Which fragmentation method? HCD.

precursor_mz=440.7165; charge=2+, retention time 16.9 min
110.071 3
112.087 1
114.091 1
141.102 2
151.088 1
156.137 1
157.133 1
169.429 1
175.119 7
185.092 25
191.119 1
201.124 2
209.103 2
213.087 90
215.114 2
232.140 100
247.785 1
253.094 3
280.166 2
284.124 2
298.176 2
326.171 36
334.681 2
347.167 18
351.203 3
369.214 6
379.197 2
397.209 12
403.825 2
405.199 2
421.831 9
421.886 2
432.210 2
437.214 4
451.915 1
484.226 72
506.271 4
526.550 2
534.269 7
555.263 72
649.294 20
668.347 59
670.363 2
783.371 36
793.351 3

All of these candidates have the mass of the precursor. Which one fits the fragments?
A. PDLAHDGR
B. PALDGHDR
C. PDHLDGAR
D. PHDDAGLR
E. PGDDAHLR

Candidate A, PDLAHDGR. The b and y ions that match come to 13 for A, 4 for B, 5 for C, 2 for D and 2 for E.

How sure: almost certain
Marked peaks: 232.140 -> y2; 213.087 -> b2; 555.263 -> y5; 484.226 -> y4; 668.347 -> y6; 326.171 -> b3; 783.371 -> y7; 185.092 -> a2; 649.294 -> b6; 347.167 -> y3; 397.209 -> b4; 534.269 -> b5; 175.119 -> y1; 369.214 -> a4; 437.214 -> internal-DLAH; 506.271 -> a5; 253.094 -> internal-HD; 110.071 -> immonium H; 215.114 -> y2-NH3; 298.176 -> a3; 209.103 -> internal-AH; 379.197 -> b4-H2O; 334.681 -> y6++; 112.087 -> immonium R-NH3